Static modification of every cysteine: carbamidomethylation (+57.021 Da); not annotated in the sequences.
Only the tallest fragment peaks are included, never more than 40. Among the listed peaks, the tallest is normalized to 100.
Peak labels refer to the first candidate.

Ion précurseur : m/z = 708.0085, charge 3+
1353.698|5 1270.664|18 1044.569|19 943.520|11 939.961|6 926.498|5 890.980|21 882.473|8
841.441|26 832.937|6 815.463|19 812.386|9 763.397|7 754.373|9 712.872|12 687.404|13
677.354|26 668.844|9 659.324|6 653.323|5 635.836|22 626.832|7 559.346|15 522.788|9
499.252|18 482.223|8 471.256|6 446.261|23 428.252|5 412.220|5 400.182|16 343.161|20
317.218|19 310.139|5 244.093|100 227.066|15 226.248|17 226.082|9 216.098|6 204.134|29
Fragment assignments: y2 +GK 204.134 | y3 +L 317.218 | y4 +E 446.261 | y5 +I 559.346 | y6 +Q 687.404 | y7 +Q 815.463 | y8 +Q 943.520 | y9 +T 1044.569 | y9 2+ 522.788 | y11 +PE 1270.664 | y11 2+ 635.836 | y14 2+ +TAT[Phospho] 812.386 | y17 2+ +VGV 939.961 | b2 +DQ 244.093 | b3 +V 343.161 | b4 +G 400.182 | b5 +V 499.252 | y4-H2O 428.252 | y8-NH3 926.498 | y11-H2O 2+ 626.832 | y12-H3PO4 1353.698 | y12-H3PO4 2+ 677.354 | y13-H3PO4 2+ 712.872 | y14-H3PO4 2+ 763.397 | y16-H3PO4 2+ 841.441 | y17-H3PO4 2+ 890.980 | b2-H2O 226.082 | b2-NH3 227.066 | b5-NH3 482.223 | b7-H2O 653.323 | b8-H3PO4 754.373 | a2 216.098 | a5 471.256
Candidate: DQVGVTAT[Phospho]PETQQQIELGK, 0.99
PTMs: phosphorylation on T8; Chemical formula: C86H145N24O36P; Monoisotopic mass: 2120.9991 Da; Matched intensity: 91%; Backbone bonds with an ion: 13 of 18; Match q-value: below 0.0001; Taxon: Arabidopsis thaliana; Measured neutral mass: 2121.004 Da

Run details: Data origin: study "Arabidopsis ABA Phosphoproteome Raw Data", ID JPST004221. Sample from Arabidopsis thaliana. The study tracks how the Arabidopsis phosphoproteome responds to abscisic acid over time in shoots and roots. Two-week-old wild-type Col-0 seedlings were treated with 50 µM ABA for 0, 15, 30 and 90 min, with three independent biological replicates per condition. Phosphopeptides enriched by HAMMOC (hydroxy acid-modified metal oxide chromatography); label-free quantification by data-dependent acquisition on a Q Exactive. Sample details: strain: Col-0; genotype: wild type; material: root; treatment: abscisic acid (ABA); dose: 50 µM; time: 0 min; extract: phosphopeptide enrichment (HAMMOC). Proteins were cut into peptides with trypsin. Setup: Q Exactive, HCD.